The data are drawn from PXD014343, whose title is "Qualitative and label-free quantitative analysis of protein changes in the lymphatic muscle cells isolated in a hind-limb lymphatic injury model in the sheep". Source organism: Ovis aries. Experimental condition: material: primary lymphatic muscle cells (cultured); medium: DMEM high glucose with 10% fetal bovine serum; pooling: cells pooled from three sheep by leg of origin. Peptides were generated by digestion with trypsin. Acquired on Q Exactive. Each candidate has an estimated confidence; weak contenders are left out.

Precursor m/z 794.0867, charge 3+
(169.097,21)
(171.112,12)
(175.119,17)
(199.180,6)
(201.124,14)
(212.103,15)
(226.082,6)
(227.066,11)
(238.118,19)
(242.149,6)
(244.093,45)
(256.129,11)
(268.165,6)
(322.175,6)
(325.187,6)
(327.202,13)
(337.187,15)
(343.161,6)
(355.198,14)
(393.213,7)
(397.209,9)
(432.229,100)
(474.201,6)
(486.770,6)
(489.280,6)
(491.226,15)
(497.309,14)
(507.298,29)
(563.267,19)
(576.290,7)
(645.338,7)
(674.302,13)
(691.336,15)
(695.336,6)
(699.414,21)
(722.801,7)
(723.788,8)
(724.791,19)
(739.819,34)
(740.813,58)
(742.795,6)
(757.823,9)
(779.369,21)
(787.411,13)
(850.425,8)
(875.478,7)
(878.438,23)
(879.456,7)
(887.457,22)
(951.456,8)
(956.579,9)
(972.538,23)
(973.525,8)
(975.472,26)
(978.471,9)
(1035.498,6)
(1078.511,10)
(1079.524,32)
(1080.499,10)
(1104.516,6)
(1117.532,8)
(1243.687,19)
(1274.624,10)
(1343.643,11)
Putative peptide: GPTVGLPGISVQGLEGNLQMPGMK
Probability correct: 90%
Elemental formula: C103H174N28O32S2 | Mass error: +3.9 ppm | Matched intensity: 30% | Backbone bonds with an ion: 7 of 23 | Precursor neutral mass: 2379.238 Da | Residues whose order the peaks leave open: G1-T3, G5-Q12, G13-L14, G16-Q19, P21-K24
Annotation:
- y4, 432.229
- y5, 563.267
- y9, 975.472
- y10, 1104.516
- y12, 1274.624
- b3, 256.129
- b4, 355.198
- y6-NH3, 674.302
- b3-H2O, 238.118
- b4-H2O, 337.187
- b6-H2O, 507.298
- a4, 327.202
- internal-GLP, 268.165
- internal-GLPG, 325.187